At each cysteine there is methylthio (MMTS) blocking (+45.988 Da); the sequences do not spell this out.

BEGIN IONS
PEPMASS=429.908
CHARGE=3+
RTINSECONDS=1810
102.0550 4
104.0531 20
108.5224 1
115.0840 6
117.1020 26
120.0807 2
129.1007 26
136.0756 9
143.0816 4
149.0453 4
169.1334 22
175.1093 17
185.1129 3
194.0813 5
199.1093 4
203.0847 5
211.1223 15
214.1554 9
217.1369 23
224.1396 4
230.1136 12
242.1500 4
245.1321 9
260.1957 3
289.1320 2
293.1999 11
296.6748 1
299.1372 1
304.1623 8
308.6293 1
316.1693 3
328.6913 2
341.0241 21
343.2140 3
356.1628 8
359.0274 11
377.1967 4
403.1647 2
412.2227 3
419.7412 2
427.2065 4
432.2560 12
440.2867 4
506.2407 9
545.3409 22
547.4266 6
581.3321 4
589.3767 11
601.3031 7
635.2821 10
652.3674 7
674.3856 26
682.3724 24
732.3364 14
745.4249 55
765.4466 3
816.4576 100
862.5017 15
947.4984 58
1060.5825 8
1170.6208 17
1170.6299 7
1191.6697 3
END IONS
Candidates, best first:
- VQLMAAELKER | 99%
Molecular formula: C55H98N16O17S
Monoisotopic mass: 1286.7017 Da
Neutral mass: 1286.702 Da
Order taken from the database: V1-Q2, E10-R11
Peak identities: 102.06 imm(E), 104.05 imm(M), 143.08 AA internal, 203.08 MA internal, 214.16 QL-CO internal, 217.14 LM-CO internal, 242.15 QL internal, 245.13 LM internal, 304.16 y2, 316.17 LMA internal, 328.69 y5-H2O++, 403.16 MAAE internal, 432.26 y3, 545.34 y4, 674.39 y5, 745.42 y6, 816.46 y7, 947.50 y8, 1060.58 y9, 1170.63 y10-H2O
Apparently also in the isolation window: KTPLLPEEAMR/3 at m/z 428.90, with 377.20 y3, 440.29 b4, 506.24 y4, 635.28 y5, 732.34 y6

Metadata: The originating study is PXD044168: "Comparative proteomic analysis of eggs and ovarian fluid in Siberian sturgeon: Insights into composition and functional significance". The sample material stems from Acipenser baerii. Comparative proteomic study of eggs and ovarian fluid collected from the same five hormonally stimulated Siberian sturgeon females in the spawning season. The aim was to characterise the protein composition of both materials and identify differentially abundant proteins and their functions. The digestion used trypsin. MS/MS acquired on Orbitrap Exploris 480.